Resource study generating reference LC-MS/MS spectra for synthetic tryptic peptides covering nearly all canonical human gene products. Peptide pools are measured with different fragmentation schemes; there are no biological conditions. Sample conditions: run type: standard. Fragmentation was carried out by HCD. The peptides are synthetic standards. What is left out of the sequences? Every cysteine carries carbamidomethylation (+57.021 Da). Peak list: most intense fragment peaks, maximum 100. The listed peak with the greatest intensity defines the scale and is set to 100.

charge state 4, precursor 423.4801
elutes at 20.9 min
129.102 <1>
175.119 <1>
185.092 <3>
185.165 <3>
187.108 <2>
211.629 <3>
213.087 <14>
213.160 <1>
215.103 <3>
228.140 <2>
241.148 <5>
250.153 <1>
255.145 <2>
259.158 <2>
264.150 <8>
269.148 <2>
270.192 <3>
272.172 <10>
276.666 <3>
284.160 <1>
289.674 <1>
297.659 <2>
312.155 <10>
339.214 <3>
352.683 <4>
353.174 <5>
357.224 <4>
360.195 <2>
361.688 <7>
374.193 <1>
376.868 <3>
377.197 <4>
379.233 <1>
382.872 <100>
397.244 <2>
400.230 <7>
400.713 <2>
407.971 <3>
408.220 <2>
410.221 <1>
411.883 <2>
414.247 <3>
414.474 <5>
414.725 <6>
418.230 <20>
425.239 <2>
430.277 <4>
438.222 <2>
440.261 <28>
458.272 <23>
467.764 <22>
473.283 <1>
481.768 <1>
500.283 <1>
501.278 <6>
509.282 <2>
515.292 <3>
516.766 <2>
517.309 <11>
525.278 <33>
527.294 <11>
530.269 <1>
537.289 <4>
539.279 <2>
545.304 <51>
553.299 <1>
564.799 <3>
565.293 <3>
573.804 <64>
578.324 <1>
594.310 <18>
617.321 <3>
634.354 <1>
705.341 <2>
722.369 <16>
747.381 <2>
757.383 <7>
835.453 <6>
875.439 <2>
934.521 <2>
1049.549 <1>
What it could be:
* RLSTSPDVIQGHQPR	99%
Modifications: none; Chemical formula: C71H119N25O23; Calculated monoisotopic mass: 1689.8911 Da; Explained intensity: 86%; Bond coverage: 13 of 14; Neutral mass: 1689.891 Da
Fragment matches:
y1	175.119
int SP	185.092
int VI-CO	185.165
int DV-CO	187.108
int PD	213.087
int VI	213.160
int DV	215.103
y2-NH3	255.145
b5-H2O^2	264.150
y4^2	269.148
b2	270.192
y2	272.172
y5^2	297.659
int PDV	312.155
b3-H2O	339.214
y6-NH3^2	353.174
b3	357.224
y6^2	361.688
y10^3	382.872
y3	400.230
y11^3	411.883
y7^2	418.230
int PDVI	425.239
a4	430.277
b4-H2O	440.261
b4	458.272
y8^2	467.764
y9-NH3^2	516.766
a5	517.309
y9^2	525.278
b5-H2O	527.294
y4	537.289
b5	545.304
int PDVIQ	553.299
y10-H2O^2	564.799
y10-NH3^2	565.293
y10^2	573.804
y5	594.310
y11^2	617.321
y6-NH3	705.341
y6	722.369
b7	757.383
y7	835.453
y8	934.521
y9	1049.549